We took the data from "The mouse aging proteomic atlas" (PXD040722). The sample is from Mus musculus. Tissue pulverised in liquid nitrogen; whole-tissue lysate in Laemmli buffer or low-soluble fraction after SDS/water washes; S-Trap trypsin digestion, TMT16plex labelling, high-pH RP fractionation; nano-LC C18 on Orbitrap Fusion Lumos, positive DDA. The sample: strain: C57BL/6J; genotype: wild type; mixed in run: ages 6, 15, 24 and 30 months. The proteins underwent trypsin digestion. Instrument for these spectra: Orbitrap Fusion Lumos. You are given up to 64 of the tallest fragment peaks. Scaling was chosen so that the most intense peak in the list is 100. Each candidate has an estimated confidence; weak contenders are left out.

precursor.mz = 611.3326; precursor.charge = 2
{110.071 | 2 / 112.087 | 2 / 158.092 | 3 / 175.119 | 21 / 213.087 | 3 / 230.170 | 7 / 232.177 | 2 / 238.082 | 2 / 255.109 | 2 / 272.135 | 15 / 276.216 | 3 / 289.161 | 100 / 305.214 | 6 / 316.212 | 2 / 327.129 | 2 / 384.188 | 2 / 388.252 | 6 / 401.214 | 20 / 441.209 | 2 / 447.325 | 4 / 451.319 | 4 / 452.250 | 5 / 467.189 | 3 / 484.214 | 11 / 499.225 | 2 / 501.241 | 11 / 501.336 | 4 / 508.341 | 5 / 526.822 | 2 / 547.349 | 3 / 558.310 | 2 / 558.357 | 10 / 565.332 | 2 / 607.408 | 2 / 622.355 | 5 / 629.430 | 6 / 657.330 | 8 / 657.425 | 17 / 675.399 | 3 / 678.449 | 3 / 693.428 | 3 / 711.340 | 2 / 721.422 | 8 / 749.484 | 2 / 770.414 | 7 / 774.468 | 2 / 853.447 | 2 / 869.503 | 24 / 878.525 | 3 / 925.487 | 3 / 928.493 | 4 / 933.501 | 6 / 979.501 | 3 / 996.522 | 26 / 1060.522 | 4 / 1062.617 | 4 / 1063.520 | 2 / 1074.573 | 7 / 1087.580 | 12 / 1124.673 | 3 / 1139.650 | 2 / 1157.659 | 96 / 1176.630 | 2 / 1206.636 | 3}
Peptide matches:
  (+304.21)-M(+15.99)LGVPDNR | 0.99
Calculated mass: 1220.6508 Da
Share of listed intensity explained: 49%
Bond coverage: 6 of 7
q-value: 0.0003
From protein: Xanthine dehydrogenase/oxidase (Xdh, Q00519)
Observed mass: 1220.651 Da
Explained peaks: immonium R-17 at 112.087, y1-17 at 158.092, y1 at 175.119, y2-17 at 272.135, y2 at 289.161, tag ion at 305.214, int(PDN) at 327.129, b1 at 452.250, y4-17 at 484.214, y4 at 501.241, b2-64 at 501.336, b3-64 at 558.357, b2 at 565.332, b3 at 622.355, y6 at 657.330, b4-64 at 657.425, a4 at 693.428, b4 at 721.422, y7 at 770.414, b6-64 at 869.503, b6 at 933.501